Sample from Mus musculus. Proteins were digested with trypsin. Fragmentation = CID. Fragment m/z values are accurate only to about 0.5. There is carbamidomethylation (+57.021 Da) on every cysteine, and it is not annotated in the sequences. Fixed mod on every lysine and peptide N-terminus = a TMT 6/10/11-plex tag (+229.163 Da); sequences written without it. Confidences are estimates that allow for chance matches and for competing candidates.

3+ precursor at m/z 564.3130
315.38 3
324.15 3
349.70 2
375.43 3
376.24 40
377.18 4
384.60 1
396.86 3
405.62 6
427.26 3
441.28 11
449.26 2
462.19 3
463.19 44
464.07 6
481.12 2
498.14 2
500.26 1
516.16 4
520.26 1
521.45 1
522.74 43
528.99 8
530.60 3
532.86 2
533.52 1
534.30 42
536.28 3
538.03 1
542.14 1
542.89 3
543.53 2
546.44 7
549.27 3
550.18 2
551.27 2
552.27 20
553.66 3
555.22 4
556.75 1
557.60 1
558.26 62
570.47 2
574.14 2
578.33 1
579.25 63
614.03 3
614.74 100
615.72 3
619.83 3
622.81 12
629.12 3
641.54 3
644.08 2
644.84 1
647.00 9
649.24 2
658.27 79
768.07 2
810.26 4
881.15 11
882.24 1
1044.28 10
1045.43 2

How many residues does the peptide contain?
It has 10 residues.

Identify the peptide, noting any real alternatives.
TCYNIYLASK
Reliability: 0.99

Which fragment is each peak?
- 614.74: b8^2
- 658.27: b9^2
- 579.25: b7^2
- 558.26: precursor-18^3
- 463.19: y2
- 522.74: b6^2
- 534.30: y3
- 376.24: y1
- 441.28: b5^2
- 881.15: b5
- 1044.28: b6
- 647.00: y4
- 464.07: y2 M+1
- 405.62: y5^2
- 377.18: y1 M+1
- 516.16: y3-18
- 810.26: y5
- 324.15: y4^2
- 462.19: y6^2
- 768.07: b4
- 649.24: b9-18^2
- 1045.43: b6 M+1
- 882.24: b5 M+1